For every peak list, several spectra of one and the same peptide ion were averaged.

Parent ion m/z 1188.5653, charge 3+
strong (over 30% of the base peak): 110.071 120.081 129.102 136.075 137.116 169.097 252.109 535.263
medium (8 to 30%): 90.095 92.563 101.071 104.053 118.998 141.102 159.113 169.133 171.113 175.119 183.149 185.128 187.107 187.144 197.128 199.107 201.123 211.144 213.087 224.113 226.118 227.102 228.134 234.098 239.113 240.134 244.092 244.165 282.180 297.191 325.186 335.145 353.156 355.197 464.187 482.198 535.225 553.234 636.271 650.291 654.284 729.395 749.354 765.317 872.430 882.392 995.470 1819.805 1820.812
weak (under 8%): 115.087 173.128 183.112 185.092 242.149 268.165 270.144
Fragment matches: 110.071 imm. H, 120.081 imm. F, 535.263 y5, 252.109 b3, 169.097 int. PA, 325.186 int. PAGV, 353.156 b4, 650.291 y6, 1820.812 y17, 234.098 b3-H2O, 226.118 int. PAG, 141.102 int. PA-CO, 175.119 y1, 553.234 b6, 482.198 b5, 882.392 b9, 185.128 int. LA, 636.271 b7-H2O, 104.053 imm. M, 995.470 b10, 765.317 y7, 335.145 b4-H2O, 464.187 b5-H2O, 297.191 int. KPA, 228.134 int. AGV, 535.225 b6-H2O, 749.354 b8-H2O, 654.284 b7, 239.113 int. HT, 224.113 a3, 872.430 b17^2+, 242.149 int. LAG
Suggested sequence: GGHTEATIDLMTLAGFKPAGVLC[+57.0215]ELTN[+0.9840]DDGTMAR
Estimated probability: 90%
Formula: C150H243N41O53S3 | Protein: 3,4-dihydroxy-2-butanone 4-phosphate synthase (ribB, P0A7J0) | Organism: Escherichia coli | Residues whose order the peaks leave open: G1-H3, I8-D9, M11-K17, P18-N27, G30-A33

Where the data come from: Sampled organism(s): Escherichia coli. Dissociation method: HCD.